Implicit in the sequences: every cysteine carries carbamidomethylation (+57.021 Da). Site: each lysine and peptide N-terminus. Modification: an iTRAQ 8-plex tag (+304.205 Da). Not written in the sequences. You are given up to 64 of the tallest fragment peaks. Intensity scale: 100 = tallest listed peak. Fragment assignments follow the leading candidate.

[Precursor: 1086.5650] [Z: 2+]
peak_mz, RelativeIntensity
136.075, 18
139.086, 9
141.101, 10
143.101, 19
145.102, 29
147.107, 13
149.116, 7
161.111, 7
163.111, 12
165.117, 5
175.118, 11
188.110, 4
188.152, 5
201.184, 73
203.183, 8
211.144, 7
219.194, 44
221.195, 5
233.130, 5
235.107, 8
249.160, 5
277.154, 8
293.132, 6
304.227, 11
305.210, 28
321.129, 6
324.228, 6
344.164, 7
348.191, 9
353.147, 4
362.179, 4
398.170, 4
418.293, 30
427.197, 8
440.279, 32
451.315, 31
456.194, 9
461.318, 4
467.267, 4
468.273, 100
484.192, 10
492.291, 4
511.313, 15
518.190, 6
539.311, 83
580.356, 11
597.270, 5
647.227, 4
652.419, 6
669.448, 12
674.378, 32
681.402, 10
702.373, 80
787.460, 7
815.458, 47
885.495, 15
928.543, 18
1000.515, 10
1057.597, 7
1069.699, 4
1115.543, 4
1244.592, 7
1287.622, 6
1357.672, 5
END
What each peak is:
136.075  imm. Y
235.107  internal AY
249.160  internal YI-CO
277.154  internal YI
305.210  cleaved tag
348.191  internal AYI
440.279  a1
451.315  y1
468.273  b1
511.313  a2
539.311  b2
580.356  y2
674.378  a3
681.402  y3
702.373  b3
787.460  a4
815.458  b4
885.495  y5
928.543  b5
1000.515  y6
1057.597  b6
1115.543  y7
1244.592  y8
1287.622  b8
1357.672  y9
Candidates, best first:
1. YAYIIEN[Deamidated]DGFTEK, 0.99
Mods: deamidation on N7 | Monoisotopic mass: 2171.1248 Da | Mass error: -4.3 ppm | Matched intensity: 58% | Backbone bonds with an ion: 11 of 12 | Source protein: Iron starvation induced protein (ISIP2A, B7FYL2) | Residues: 391-403 | Taxon: Phaeodactylum tricornutum | Measured neutral mass: 2171.115 Da | Stretches of unproven order: G9-F10

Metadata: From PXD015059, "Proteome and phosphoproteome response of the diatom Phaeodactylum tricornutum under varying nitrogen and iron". Organism: Phaeodactylum tricornutum. Experimental condition: material: cells. The digestion used trypsin. Data acquired on LTQ Orbitrap Velos.